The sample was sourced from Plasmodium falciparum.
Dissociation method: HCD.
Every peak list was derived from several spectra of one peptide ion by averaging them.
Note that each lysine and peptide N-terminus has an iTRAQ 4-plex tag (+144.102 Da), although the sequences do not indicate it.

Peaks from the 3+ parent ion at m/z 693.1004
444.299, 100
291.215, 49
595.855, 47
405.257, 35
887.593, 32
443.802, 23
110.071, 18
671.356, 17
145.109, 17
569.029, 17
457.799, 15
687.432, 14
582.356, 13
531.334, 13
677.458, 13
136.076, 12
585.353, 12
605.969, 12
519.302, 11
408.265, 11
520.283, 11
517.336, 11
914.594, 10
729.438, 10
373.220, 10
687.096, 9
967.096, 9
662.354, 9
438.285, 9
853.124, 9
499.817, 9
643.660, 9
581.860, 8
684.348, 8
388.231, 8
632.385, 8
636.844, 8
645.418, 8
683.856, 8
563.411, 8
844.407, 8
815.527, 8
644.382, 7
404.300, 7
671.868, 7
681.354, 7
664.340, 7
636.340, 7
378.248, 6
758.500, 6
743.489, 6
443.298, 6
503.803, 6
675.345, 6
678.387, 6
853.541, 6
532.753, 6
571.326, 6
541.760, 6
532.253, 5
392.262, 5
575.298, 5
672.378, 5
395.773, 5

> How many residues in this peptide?
Its length is 13 residues.

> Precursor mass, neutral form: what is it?
2076.279 Da, where the mass equals 3 times (m/z − 1.00728).

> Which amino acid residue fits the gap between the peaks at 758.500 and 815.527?
The spacing comes out at 57.027. That corresponds to glycine (G), residue mass 57.021.

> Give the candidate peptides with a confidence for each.
IDKIGVFEPLNKK
P(correct): 0.99

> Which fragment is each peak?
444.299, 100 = y5++
291.215, 49 = y1
595.855, 47 = b8++
405.257, 35 = unknown
887.593, 32 = y5
443.802, 23 = unknown
110.071, 18 = unknown
671.356, 17 = unknown
145.109, 17 = whole tag
569.029, 17 = y11+++
457.799, 15 = b6++
687.432, 14 = prec-NH3+++
582.356, 13 = y7++
531.334, 13 = b7++
677.458, 13 = y3
136.076, 12 = unknown
585.353, 12 = unknown
605.969, 12 = unknown
519.302, 11 = unknown
408.265, 11 = b5++
520.283, 11 = unknown
517.336, 11 = unknown
914.594, 10 = b6
729.438, 10 = unknown
373.220, 10 = b2
687.096, 9 = prec-H2O+++
967.096, 9 = unknown
662.354, 9 = unknown
438.285, 9 = unknown
853.124, 9 = unknown
499.817, 9 = y6-H2O++
643.660, 9 = unknown
581.860, 8 = unknown
684.348, 8 = unknown
388.231, 8 = internal-DK
632.385, 8 = unknown
636.844, 8 = unknown
645.418, 8 = b3
683.856, 8 = unknown
563.411, 8 = y2
844.407, 8 = unknown
815.527, 8 = b5
644.382, 7 = b9++
404.300, 7 = unknown
671.868, 7 = unknown
681.354, 7 = unknown
664.340, 7 = unknown
636.340, 7 = unknown
378.248, 6 = unknown
758.500, 6 = b4
743.489, 6 = unknown
443.298, 6 = unknown
503.803, 6 = unknown
675.345, 6 = unknown
678.387, 6 = unknown
853.541, 6 = unknown
532.753, 6 = unknown
571.326, 6 = unknown
541.760, 6 = unknown
532.253, 5 = unknown
392.262, 5 = unknown
575.298, 5 = unknown
672.378, 5 = unknown
395.773, 5 = y4++